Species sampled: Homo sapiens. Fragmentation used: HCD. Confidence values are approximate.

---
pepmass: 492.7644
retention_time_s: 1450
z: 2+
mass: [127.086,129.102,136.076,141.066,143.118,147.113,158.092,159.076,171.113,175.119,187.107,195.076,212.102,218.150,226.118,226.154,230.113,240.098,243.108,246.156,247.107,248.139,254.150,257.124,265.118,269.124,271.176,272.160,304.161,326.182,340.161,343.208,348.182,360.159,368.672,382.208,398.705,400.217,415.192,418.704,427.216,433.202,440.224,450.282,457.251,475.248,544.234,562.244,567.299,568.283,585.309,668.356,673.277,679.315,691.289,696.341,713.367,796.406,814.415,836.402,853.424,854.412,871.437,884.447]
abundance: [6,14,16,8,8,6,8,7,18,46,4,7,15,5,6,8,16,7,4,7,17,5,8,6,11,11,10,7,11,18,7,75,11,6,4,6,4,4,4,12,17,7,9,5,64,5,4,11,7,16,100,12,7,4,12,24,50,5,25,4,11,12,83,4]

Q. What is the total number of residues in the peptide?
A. 9 residues in total.

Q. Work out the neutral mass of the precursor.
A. It comes to 983.514 Da, via (m/z − 1.00728) × 2.

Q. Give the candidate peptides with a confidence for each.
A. LGTQQNPAR
Posterior probability: 0.99

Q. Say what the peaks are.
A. y5 (585.31), y8 (871.44), y3 (343.21), y4 (457.25), y6 (713.37), y1 (175.12), y7 (814.42), y6-NH3 (696.34), b2 (171.11), y3-NH3 (326.18), y8-H2O^2 (427.22), y5-NH3 (568.28), int TQ (230.11), int NP (212.10), y8-NH3 (854.41), y8-H2O (853.42), y4-NH3 (440.22), int GT-H2O (141.07), b3-H2O (254.15), y1-NH3 (158.09), a2 (143.12), int QNP (340.16), int GT (159.08), y2 (246.16), b3 (272.16), b4-H2O (382.21), int QQ (257.12), y7-H2O (796.41), b4 (400.22), int QN (243.11), int GTQQ (415.19), y7-H2O^2 (398.71)

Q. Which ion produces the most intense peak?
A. m/z 585.309 = y5; the last 5 residues (QNPAR), charge 1+.

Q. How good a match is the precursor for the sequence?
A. theoretical_mz=492.7647; error=-0.6 ppm.

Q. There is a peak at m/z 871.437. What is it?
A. What appears at m/z 871.437 is y8, namely the last 8 residues (GTQQNPAR), charge 1+.

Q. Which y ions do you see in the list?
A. y1, y2, y3, y4, y5, y6, y7 and y8.